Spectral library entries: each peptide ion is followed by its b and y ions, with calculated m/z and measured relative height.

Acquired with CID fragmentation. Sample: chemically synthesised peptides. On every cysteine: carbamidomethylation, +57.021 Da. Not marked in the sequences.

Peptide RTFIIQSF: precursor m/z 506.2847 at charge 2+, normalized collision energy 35
    166.086 <300> (y1)
    253.118 <700> (y2)
    258.156 <20> (b2)
    316.200 <40> (b5²⁺)
    380.229 <60> (b6²⁺)
    381.177 <410> (y3)
    405.224 <30> (b3)
    423.745 <510> (b7²⁺)
    494.261 <230> (y4)
    518.309 <320> (b4)
    607.345 <40> (y5)
    631.393 <590> (b5)
    754.413 <20> (y6)
    759.451 <1000> (b6)
    846.483 <430> (b7)

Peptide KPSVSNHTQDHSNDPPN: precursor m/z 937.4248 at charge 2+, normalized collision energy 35
    327.166 <580> (y3)
    613.330 <20> (b6)
    616.294 <30> (b11²⁺)
    631.263 <10> (y11²⁺)
    643.268 <30> (y6)
    774.345 <120> (b14²⁺)
    780.327 <100> (y7)
    781.335 <40> (y14²⁺)
    822.872 <80> (b15²⁺)
    824.851 <150> (y15²⁺)
    871.398 <60> (b16²⁺)
    873.377 <110> (y16²⁺)
    895.354 <20> (y8)
    979.496 <40> (b9)
    1023.413 <20> (y9)
    1094.522 <160> (b10)
    1231.581 <40> (b11)
    1547.683 <1000> (b14)

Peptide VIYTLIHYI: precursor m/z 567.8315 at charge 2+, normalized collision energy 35
    213.160 <180> (b2)
    295.165 <100> (y2)
    376.223 <70> (b3)
    420.753 <10> (b7²⁺)
    432.224 <190> (y3)
    461.755 <150> (y7²⁺)
    477.271 <90> (b4)
    502.284 <170> (b8²⁺)
    518.297 <20> (y8²⁺)
    545.308 <1000> (y4)
    590.355 <200> (b5)
    658.392 <100> (y5)
    703.439 <110> (b6)
    759.440 <150> (y6)
    840.498 <140> (b7)
    922.503 <800> (y7)
    1003.561 <80> (b8)

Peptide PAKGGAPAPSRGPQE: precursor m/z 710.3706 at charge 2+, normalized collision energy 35
    297.192 <70> (b3)
    354.214 <50> (b4)
    385.693 <10> (y7²⁺)
    411.235 <20> (b5)
    469.738 <10> (y9²⁺)
    482.272 <360> (b6)
    572.815 <10> (b13²⁺)
    579.325 <20> (b7)
    586.294 <10> (y5)
    626.326 <410> (y13²⁺)
    636.844 <190> (b14²⁺)
    650.362 <100> (b8)
    661.844 <70> (y14²⁺)
    673.326 <10> (y6)
    770.379 <230> (y7)
    841.416 <30> (y8)
    938.469 <1000> (y9)
    990.548 <30> (b11)
    1009.506 <50> (y10)
    1047.569 <20> (b12)
    1066.528 <70> (y11)
    1123.549 <270> (y12)

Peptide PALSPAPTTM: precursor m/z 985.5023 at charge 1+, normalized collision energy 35
    282.181 <20> (b3)
    369.213 <100> (b4)
    449.206 <580> (y4)
    466.266 <40> (b5)
    520.244 <60> (y5)
    537.303 <470> (b6)
    617.296 <1000> (y6)
    634.356 <40> (b7)
    704.328 <400> (y7)
    735.404 <110> (b8)
    817.412 <110> (y8)
    836.451 <260> (b9)
    888.450 <30> (y9)

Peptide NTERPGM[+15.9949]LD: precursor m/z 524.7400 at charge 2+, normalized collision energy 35
    216.098 <260> (b2)
    247.129 <140> (y2)
    299.651 <20> (b5²⁺)
    328.162 <20> (b6²⁺)
    345.140 <60> (b3)
    394.164 <20> (y3)
    401.679 <160> (b7²⁺)
    417.195 <50> (y7²⁺)
    451.186 <30> (y4)
    458.221 <1000> (b8²⁺)
    467.719 <180> (y8²⁺)
    501.242 <730> (b4)
    548.238 <670> (y5)
    598.294 <20> (b5)
    655.316 <50> (b6)
    704.340 <310> (y6)
    802.351 <240> (b7)
    833.382 <450> (y7)
    915.435 <30> (b8)
    934.430 <10> (y8)

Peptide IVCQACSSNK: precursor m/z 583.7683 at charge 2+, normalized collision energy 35
    213.160 <60> (b2)
    261.156 <20> (y2)
    348.188 <20> (y3)
    373.190 <90> (b3)
    397.677 <10> (y7²⁺)
    435.220 <90> (y4)
    477.692 <1000> (y8²⁺)
    501.249 <100> (b4)
    527.226 <150> (y9²⁺)
    572.286 <110> (b5)
    595.250 <130> (y5)
    666.288 <320> (y6)
    732.317 <50> (b6)
    794.346 <280> (y7)
    819.349 <30> (b7)
    906.381 <30> (b8)
    954.377 <680> (y8)
    1020.424 <50> (b9)

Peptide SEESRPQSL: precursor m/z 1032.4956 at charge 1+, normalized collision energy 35
    346.124 <10> (b3)
    433.157 <10> (b4)
    444.245 <180> (y4)
    589.258 <390> (b5)
    600.346 <20> (y5)
    686.310 <10> (b6)
    687.378 <1000> (y6)
    814.369 <60> (b7)
    816.421 <390> (y7)
    901.401 <100> (b8)
    945.464 <10> (y8)

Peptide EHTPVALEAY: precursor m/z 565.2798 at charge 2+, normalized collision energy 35
    182.081 <260> (y1)
    253.118 <240> (y2)
    267.109 <10> (b2)
    368.156 <30> (b3)
    374.703 <40> (b7²⁺)
    382.161 <220> (y3)
    439.224 <230> (b8²⁺)
    474.743 <1000> (b9²⁺)
    495.245 <80> (y4)
    635.315 <110> (b6)
    748.399 <450> (b7)
    762.403 <20> (y7)
    877.441 <410> (b8)
    948.479 <420> (b9)

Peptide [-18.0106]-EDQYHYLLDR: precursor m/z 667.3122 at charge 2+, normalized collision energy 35
    227.066 <30> (b2)
    290.146 <80> (y2)
    355.125 <250> (b3)
    403.230 <230> (y3)
    408.722 <190> (y6²⁺)
    409.659 <40> (b6²⁺)
    490.253 <120> (y7²⁺)
    516.314 <590> (y4)
    518.188 <40> (b4)
    554.283 <140> (y8²⁺)
    611.796 <10> (y9²⁺)
    655.247 <360> (b5)
    679.377 <1000> (y5)
    816.436 <620> (y6)
    818.310 <350> (b6)
    931.394 <230> (b7)
    979.500 <90> (y7)
    1044.479 <110> (b8)
    1159.505 <230> (b9)

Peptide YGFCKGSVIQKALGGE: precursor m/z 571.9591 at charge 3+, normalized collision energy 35
    205.082 <40> (y2)
    221.092 <70> (b2)
    262.103 <120> (y3)
    351.693 <80> (y7²⁺)
    357.157 <20> (b6²⁺)
    368.160 <50> (b3)
    375.187 <70> (y4)
    400.673 <30> (b7²⁺)
    408.235 <330> (y8²⁺)
    446.225 <100> (y5)
    450.208 <110> (b8²⁺)
    457.769 <30> (y9²⁺)
    501.285 <20> (y10²⁺)
    506.750 <170> (b9²⁺)
    528.191 <110> (b4)
    529.796 <30> (y11²⁺)
    574.320 <20> (y6)
    593.843 <40> (y12²⁺)
    634.826 <100> (b11²⁺)
    656.286 <60> (b5)
    670.345 <160> (b12²⁺)
    673.858 <390> (y13²⁺)
    702.378 <850> (y7)
    713.308 <50> (b6)
    726.887 <1000> (b13²⁺)
    747.393 <710> (y14²⁺)
    755.398 <350> (b14²⁺)
    775.903 <730> (y15²⁺)
    783.909 <460> (b15²⁺)
    800.340 <110> (b7)
    815.462 <400> (y8)
    899.408 <550> (b8)
    914.531 <20> (y9)
    1012.492 <110> (b9)
    1140.551 <40> (b10)

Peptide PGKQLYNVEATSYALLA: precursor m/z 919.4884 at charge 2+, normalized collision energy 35
    283.176 <40> (b3)
    316.223 <20> (y3)
    387.260 <20> (y4)
    411.235 <60> (b4)
    515.272 <30> (b9²⁺)
    524.319 <170> (b5)
    550.324 <30> (y5)
    601.314 <40> (b11²⁺)
    637.356 <80> (y6)
    644.830 <50> (b12²⁺)
    687.382 <350> (b6)
    726.362 <60> (b13²⁺)
    738.403 <60> (y7)
    761.880 <250> (b14²⁺)
    801.425 <480> (b7)
    809.440 <510> (y8)
    818.422 <800> (b15²⁺)
    842.451 <30> (y15²⁺)
    870.962 <40> (y16²⁺)
    874.965 <1000> (b16²⁺)
    900.494 <380> (b8)
    938.483 <40> (y9)
    1029.536 <330> (b9)
    1037.551 <20> (y10)
    1100.573 <200> (b10)
    1151.594 <30> (y11)
    1201.621 <170> (b11)
    1288.653 <70> (b12)
    1314.658 <40> (y12)
    1451.717 <70> (b13)
    1522.754 <60> (b14)
    1635.838 <30> (b15)

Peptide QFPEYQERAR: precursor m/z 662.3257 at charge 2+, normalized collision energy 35
    246.156 <90> (y2)
    276.134 <50> (b2)
    330.183 <20> (y5²⁺)
    373.187 <30> (b3)
    402.257 <290> (y3)
    411.714 <360> (y6²⁺)
    476.236 <30> (y7²⁺)
    502.230 <30> (b4)
    524.762 <1000> (y8²⁺)
    531.300 <70> (y4)
    539.751 <70> (b8²⁺)
    575.270 <130> (b9²⁺)
    598.296 <300> (y9²⁺)
    793.352 <20> (b6)
    822.422 <240> (y6)
    922.394 <70> (b7)
    951.464 <30> (y7)
    1048.517 <270> (y8)
    1078.495 <30> (b8)
    1149.532 <180> (b9)